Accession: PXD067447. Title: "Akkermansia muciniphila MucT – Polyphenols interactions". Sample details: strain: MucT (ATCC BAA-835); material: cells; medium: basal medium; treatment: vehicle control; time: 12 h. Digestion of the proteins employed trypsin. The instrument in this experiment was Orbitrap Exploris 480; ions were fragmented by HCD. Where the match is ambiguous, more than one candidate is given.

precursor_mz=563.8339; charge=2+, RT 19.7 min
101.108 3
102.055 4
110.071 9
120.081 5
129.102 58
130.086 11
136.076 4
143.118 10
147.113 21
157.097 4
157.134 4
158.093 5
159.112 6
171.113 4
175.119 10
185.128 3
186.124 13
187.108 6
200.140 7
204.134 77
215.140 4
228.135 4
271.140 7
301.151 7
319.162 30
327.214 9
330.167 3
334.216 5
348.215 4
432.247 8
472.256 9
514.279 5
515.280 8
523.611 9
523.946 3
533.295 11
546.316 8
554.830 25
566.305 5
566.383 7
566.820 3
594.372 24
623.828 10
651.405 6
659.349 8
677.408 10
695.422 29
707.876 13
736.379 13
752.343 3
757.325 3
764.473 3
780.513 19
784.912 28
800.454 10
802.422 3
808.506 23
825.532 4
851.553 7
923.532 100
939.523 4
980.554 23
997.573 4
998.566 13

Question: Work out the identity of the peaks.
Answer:
ion	m/z
y1	147.113
y2	204.134
y3	319.162
y4	432.247
y5	533.295
y8	800.454
b2	171.113
b3	327.214
b6	594.372
b7	695.422
b7^2+	348.215
b8	808.506
b9	923.532
b10	980.554
y1-18	129.102
y1-17	130.086
y2-18	186.124
y2-17	187.108
y3-18	301.151
y5-18	515.280
y9-17	939.523
b7-18	677.408
a2	143.118
a8	780.513
parent-18^2+	554.830
IT internal	215.140
TLD internal	330.167
K immonium	101.108

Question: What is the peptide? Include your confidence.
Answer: GIRGPITLDGK
Conf.: 0.99
Could also be: none

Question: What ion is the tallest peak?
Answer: Assignment for m/z 923.532: b9, i.e. the first 9 residues (GIRGPITLD), charge 1+.

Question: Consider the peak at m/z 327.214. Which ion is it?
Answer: Ion: b3. m/z: 327.214. Corresponds to the first 3 residues (GIR), charge 1+.

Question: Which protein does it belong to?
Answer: Beta-galactosidase (Amuc_1686, B2UM60), residues 488 to 498.